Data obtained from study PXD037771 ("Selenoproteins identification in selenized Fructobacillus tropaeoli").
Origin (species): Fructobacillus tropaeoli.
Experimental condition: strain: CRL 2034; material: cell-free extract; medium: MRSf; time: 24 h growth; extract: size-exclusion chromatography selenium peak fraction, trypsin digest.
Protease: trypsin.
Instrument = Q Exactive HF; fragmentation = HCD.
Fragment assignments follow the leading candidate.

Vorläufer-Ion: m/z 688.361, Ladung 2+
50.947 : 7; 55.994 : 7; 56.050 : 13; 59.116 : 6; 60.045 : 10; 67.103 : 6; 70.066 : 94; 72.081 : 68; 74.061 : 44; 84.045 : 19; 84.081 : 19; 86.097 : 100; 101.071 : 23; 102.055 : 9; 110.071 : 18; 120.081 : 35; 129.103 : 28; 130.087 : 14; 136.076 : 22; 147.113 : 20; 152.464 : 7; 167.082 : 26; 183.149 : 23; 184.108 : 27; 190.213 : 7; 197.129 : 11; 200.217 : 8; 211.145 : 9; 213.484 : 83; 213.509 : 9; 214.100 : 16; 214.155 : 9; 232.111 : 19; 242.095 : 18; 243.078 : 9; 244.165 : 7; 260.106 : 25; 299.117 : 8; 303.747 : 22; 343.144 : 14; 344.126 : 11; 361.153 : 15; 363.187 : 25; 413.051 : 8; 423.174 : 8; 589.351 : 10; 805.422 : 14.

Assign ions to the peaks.
60.045  imm S
70.066  imm P
74.061  imm T
84.045  imm E-H2O
84.081  imm K-NH3
86.097  imm L/I
101.071  a1
102.055  imm E
129.103  y1-H2O
130.087  y1-NH3
147.113  y1
183.149  internal PL-CO
211.145  internal PL
232.111  a2
242.095  b2-H2O
243.078  b2-NH3
260.106  b2
343.144  b3-H2O
344.126  b3-NH3
361.153  b3
363.187  y3
589.351  y5
805.422  y7

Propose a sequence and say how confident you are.
QMTPLSELLSEK
Confidence in the match: secure

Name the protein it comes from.
33 kDa chaperonin (hslO, A0ABN9YQT4), residues 199 to 210.

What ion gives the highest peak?
mz=86.097; ion=imm L/I; description=the immonium ion of leucine or isoleucine